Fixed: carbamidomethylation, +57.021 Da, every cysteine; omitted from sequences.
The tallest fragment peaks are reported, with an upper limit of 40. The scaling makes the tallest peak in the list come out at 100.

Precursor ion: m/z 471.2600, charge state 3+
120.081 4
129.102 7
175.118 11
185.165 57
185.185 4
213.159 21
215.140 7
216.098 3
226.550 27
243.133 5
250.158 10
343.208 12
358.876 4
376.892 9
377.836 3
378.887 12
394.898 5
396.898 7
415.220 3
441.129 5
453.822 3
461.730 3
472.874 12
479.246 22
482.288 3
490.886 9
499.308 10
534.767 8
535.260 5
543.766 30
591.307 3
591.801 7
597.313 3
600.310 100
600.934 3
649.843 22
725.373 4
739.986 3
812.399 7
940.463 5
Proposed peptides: {"LVLEQSQDRPAR": "99%"}
Mods: none
Chemical formula: C59H102N20O20
Precursor error: +0.2 ppm
Intensity explained: 73%
Cleavages seen: 8 of 11
Source protein: Importin N-terminal domain-containing protein (FOMPIDRAFT_1025652, S8DQW8)
Precursor neutral mass: 1410.758 Da
Order not shown by the fragments: S6-D8, P10-A11
Peak annotations: y(10)++ 600.310, a(2) 185.165, y(9)++ 543.766, y(11)++ 649.843, y(8)++ 479.246, b(2) 213.159, y(3) 343.208, y(1) 175.118, y(4) 499.308, y(4)++ 250.158, y(9)-H2O++ 534.767, int LE-CO 215.140, y(7)-NH3 812.399, y(10)-NH3++ 591.801, y(8)-NH3 940.463, int LE 243.133, y(6)-NH3 725.373, y(7)++ 415.220, int QS 216.098, y(5)-NH3 597.313, y(10)-H2O++ 591.307

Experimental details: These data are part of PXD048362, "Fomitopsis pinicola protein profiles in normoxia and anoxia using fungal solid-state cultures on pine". Taxonomy: Fomitopsis pinicola. The digest was prepared with trypsin. Instrument | Orbitrap Exploris 480.